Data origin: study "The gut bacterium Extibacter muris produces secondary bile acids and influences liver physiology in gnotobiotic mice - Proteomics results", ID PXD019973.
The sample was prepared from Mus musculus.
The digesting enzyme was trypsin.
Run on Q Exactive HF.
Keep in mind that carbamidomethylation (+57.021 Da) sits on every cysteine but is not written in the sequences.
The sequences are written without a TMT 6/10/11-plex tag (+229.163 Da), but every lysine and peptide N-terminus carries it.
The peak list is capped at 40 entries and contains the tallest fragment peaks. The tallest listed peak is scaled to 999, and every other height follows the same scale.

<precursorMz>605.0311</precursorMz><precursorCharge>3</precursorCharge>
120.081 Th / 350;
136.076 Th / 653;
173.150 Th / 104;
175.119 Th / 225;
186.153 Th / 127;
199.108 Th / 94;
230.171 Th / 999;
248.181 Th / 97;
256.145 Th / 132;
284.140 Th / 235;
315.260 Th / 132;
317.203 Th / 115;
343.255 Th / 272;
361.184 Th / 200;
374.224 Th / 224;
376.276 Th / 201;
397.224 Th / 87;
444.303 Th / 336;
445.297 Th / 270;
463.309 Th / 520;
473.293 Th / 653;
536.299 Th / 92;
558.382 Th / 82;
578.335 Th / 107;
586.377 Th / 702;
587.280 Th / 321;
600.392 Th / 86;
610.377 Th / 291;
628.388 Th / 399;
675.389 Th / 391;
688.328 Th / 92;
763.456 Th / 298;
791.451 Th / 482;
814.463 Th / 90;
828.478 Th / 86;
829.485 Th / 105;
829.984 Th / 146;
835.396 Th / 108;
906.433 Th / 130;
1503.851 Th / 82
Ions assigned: {"y1": 376.276, "y2": 463.309, "y3": 578.335, "y4": 675.389, "b1": 317.203, "b2": 374.224, "b3": 473.293, "b4": 586.377, "y5-NH3": 814.463, "a3": 445.297, "a4": 558.382, "int(LPW)": 397.224, "tag ion": 230.171}
Possible peptides:
  SGVLPWLRPDSK (prob. 99%)
Molecular formula: C78[13C]8H139N19[15N]2O21
Calculated mass: 1812.0663 Da
Protein match: S-adenosylmethionine synthase isoform type-1 (Mat1a, Q91X83)
Residues: 171-182
Protein's organism: Mus musculus
Precursor neutral mass: 1812.071 Da